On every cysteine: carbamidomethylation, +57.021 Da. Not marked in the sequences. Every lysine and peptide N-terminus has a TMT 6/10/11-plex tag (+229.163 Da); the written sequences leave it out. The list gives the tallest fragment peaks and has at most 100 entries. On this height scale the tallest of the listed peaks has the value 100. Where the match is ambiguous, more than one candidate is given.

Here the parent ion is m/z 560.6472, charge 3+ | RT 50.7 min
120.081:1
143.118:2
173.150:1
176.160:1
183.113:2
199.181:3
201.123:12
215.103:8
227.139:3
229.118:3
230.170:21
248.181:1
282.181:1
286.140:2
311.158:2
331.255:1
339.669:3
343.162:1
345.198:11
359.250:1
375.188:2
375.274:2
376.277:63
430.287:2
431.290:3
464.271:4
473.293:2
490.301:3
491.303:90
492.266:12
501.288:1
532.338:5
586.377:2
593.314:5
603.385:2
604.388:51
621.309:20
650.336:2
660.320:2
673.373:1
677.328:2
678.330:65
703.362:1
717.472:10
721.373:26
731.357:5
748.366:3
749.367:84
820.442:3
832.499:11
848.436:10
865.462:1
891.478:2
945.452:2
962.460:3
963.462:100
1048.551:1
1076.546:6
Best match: DFEGAVDLLDK
Conf.: 99%
PTMs: only the fixed ones
Molecular formula: C70[13C]8H124N14[15N]2O24
Calculated monoisotopic mass: 1678.9183 Da
Error: +0.8 ppm
Matched intensity: 92%
Cleavages seen: 10 of 10
Source protein: Exocyst complex component 8 (Exoc8, O54924)
Position in protein: 343-353
Protein's organism: Rattus norvegicus
Observed mass: 1678.920 Da
Residues whose order the peaks leave open: none
Peaks accounted for:
imm F: 120.081
int(DL-28): 201.123
int(VD): 215.103
int(DL): 229.118
intact tag: 230.170
int(AVD): 286.140
int(GAVD): 343.162
b1: 345.198
y1-17: 359.250
y1: 376.277
a2: 464.271
y2-18: 473.293
y2: 491.303
b2: 492.266
y3-18: 586.377
a3: 593.314
y3: 604.388
b3: 621.309
a4: 650.336
b4-18: 660.320
b4: 678.330
y4: 717.472
a5: 721.373
b5-18: 731.357
b5: 749.367
a6: 820.442
y5: 832.499
b6: 848.436
b7-18: 945.452
b7: 963.462
a8: 1048.551
b8: 1076.546

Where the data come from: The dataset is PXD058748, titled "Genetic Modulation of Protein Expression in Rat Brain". The sample was obtained from Rattus norvegicus. Protein cleavage by trypsin. Fragmentation by HCD; spectra measured on Orbitrap Fusion.